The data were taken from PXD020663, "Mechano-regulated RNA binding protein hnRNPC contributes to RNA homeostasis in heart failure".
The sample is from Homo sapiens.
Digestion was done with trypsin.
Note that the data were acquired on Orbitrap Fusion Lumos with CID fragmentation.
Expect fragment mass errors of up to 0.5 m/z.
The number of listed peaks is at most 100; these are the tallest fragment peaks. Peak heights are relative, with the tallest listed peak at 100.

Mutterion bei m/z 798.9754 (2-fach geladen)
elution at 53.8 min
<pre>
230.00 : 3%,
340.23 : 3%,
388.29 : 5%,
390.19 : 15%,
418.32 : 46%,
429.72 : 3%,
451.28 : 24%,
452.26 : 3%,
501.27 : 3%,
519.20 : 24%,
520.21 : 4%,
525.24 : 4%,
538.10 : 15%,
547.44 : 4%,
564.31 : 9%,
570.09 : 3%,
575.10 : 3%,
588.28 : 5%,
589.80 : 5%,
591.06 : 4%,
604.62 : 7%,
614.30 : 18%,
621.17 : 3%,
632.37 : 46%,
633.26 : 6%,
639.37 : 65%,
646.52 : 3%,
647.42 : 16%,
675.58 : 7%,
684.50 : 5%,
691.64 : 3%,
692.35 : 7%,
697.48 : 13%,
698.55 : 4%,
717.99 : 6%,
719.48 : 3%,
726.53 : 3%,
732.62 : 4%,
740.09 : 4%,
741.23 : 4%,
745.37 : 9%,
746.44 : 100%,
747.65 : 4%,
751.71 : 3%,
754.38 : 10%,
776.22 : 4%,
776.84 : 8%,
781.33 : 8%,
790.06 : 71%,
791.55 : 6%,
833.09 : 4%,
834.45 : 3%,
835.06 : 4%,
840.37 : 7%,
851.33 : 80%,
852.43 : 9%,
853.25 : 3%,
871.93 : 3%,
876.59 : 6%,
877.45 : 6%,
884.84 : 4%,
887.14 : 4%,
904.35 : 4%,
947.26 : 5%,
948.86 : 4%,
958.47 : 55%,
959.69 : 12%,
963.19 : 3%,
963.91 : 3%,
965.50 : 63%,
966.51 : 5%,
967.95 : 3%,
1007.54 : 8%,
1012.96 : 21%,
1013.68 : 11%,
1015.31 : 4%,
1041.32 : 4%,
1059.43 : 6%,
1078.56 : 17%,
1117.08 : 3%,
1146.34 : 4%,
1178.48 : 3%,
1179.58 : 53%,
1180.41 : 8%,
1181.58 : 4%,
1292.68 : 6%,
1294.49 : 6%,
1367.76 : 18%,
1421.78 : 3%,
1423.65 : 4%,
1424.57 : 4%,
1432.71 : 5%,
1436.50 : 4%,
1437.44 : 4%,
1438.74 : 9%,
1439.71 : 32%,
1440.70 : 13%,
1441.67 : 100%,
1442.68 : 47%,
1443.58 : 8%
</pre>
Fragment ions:
b4	746.44
y5	851.33
precursor-H2O²⁺	790.06
y3	639.37
y6	965.50
b6	958.47
y8	1179.58
b3	632.37
b1	418.32
b2	519.20
y1	451.28
b3-H2O	614.30
y7	1078.56
a1	390.19
y4	754.38
y5 13C	852.43
y8 13C	1180.41
b3 13C	633.26
y6 13C	966.51
b2-H2O	501.27
y1 13C	452.26
y5-NH3	834.45
Top hit: (tmtpro)-ITINPDTSK(tmtpro) (prob. 99%)
Modified residues: a TMTpro tag on the N-terminus and a TMTpro tag on K9; Elemental formula: C58[13C]14H123N13[15N]4O22; Theoretical neutral mass: 1595.9380 Da; Matched intensity: 54%; Bond coverage: 7 of 8; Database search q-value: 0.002; Protein match: Immunoglobulin heavy variable 6-1 (IGHV6-1, A0A0B4J1U7); Order not shown by the fragments: T7-S8